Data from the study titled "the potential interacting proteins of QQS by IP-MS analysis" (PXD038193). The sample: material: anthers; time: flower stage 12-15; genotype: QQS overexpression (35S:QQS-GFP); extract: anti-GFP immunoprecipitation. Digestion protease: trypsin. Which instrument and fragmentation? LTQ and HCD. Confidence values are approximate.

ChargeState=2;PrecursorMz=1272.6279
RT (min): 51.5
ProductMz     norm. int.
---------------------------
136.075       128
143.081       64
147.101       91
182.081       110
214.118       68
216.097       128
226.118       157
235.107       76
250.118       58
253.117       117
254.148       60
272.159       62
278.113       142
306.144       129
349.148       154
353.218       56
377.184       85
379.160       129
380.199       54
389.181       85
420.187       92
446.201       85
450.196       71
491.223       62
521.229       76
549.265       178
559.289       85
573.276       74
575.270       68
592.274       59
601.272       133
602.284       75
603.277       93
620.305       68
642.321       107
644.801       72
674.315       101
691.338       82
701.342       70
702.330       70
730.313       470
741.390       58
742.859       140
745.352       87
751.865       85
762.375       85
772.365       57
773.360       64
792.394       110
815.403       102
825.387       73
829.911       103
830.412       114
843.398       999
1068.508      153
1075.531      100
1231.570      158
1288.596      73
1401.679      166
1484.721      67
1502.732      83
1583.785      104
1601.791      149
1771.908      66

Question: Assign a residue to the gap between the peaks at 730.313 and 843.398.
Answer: Between the peaks lies a gap of 113.085, matching leucine or isoleucine (L/I), for which the residue mass is 113.084.

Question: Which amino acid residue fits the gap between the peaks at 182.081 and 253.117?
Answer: Gap: 71.036 | Match: alanine (A) | Residue mass: 71.037

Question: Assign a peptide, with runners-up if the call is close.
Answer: ASAYAHELPQYGLTVGLTNYAAAY [very high, 99%]

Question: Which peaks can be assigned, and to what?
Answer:
| m/z | ion |
|---|---|
| 136.08 | imm. Y |
| 143.08 | internal AA |
| 182.08 | y(1) |
| 214.12 | internal AAA |
| 216.10 | internal TN |
| 226.12 | internal PQ |
| 235.11 | y(2)-H2O |
| 250.12 | internal NY-CO |
| 253.12 | y(2) |
| 254.15 | internal GLT-H2O |
| 272.16 | internal GLT |
| 278.11 | internal NY |
| 306.14 | y(3)-H2O |
| 349.15 | internal QYG |
| 377.18 | y(4)-H2O |
| 379.16 | internal TNY |
| 389.18 | internal PQY |
| 420.19 | internal NYAA |
| 446.20 | b(5)-H2O |
| 450.20 | internal TNYA |
| 559.29 | internal PQYGL |
| 573.28 | a(6) |
| 601.27 | b(6) |
| 644.80 | b(12)++ |
| 701.34 | b(13)++ |
| 730.31 | b(7) |
| 742.86 | b(14)-H2O++ |
| 751.87 | b(14)++ |
| 792.39 | b(15)-H2O++ |
| 815.40 | a(8) |
| 825.39 | b(8)-H2O |
| 829.91 | b(16)++ |
| 830.41 | b(16)++ isotope |
| 843.40 | b(8) |
| 1068.51 | b(10) |
| 1075.53 | b(20)++ |
| 1231.57 | b(11) |
| 1288.60 | b(12) |
| 1401.68 | b(13) |
| 1484.72 | b(14)-H2O |
| 1502.73 | b(14) |
| 1583.79 | b(15)-H2O |
| 1601.79 | b(15) |
| 1771.91 | b(17) |